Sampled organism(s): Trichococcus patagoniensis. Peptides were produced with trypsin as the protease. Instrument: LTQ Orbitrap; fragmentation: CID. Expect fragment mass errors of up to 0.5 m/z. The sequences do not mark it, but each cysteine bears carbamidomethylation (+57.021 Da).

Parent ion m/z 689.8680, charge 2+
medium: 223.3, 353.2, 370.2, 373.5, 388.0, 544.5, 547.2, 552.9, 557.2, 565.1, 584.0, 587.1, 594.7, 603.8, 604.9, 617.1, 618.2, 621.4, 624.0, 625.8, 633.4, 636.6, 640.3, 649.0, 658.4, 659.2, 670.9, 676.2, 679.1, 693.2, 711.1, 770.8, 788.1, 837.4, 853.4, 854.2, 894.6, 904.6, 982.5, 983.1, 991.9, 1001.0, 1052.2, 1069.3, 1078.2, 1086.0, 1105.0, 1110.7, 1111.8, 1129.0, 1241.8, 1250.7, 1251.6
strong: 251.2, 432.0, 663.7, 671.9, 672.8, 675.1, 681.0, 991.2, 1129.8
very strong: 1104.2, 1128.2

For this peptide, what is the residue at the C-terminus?
Residue: lysine (K).

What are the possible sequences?
1) HIHSQMQEIKK (confidence 0.99)

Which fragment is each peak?
| m/z | ion |
|---|---|
| 1128.2 | y9 |
| 621.4 | y10^2+ |
| 251.2 | b2 |
| 1104.2 | b9 |
| 991.2 | b8 or y8 |
| 681.0 | prec-18^2+ |

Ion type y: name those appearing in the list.
y9 and y10.

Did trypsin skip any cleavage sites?
No cut occurred after K10, so the count is 1.

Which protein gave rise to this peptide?
GTPase HflX (hflX, A0A2T5IKH8), residues 165 to 175.